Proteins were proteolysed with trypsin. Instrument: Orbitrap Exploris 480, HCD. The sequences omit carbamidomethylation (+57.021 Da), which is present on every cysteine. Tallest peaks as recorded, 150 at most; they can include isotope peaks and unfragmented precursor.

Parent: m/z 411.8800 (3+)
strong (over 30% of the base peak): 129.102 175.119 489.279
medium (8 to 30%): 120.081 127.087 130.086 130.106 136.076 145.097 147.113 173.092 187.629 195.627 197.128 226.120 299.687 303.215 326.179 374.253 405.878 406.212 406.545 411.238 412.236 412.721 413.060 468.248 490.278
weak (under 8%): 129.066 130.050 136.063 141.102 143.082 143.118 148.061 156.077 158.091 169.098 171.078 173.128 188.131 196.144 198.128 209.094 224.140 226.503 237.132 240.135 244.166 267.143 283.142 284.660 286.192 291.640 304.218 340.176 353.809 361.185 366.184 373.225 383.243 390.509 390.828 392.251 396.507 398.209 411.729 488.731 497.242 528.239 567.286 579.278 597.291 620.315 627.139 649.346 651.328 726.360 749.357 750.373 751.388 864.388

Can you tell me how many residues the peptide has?
Peptide length = 10 residues.

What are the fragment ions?
y1: 175.119
y2: 303.215
y3: 374.253
y3++: 187.629
y4: 489.279
y5: 620.315
y6: 749.357
y7: 864.388
y1-NH3: 158.091
y2-NH3: 286.192
y6-H2O++: 366.184
b2-H2O: 224.140
b4-NH3: 468.248
b5-NH3: 597.291
precursor-H2O+++: 405.878
y3++ 13C: 188.131
y2 13C: 304.218
precursor-H2O+++ 13C: 406.212
precursor-H2O+++ 13C2: 406.545
y4 13C: 490.278

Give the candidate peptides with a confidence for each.
QLKDEMDAKR
P(correct): 99%

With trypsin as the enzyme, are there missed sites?
It contains 2, located after K3 and K9.

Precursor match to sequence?
Taking 411.8801 as the calculated m/z, the error equals -0.1 ppm.

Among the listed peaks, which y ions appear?
y1, y2, y3, y4, y5, y6 and y7.

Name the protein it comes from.
Ribosomal protein L19 (RPL19B, A0ABP0BMC4, Sporothrix eucalyptigena), residues 199 to 208.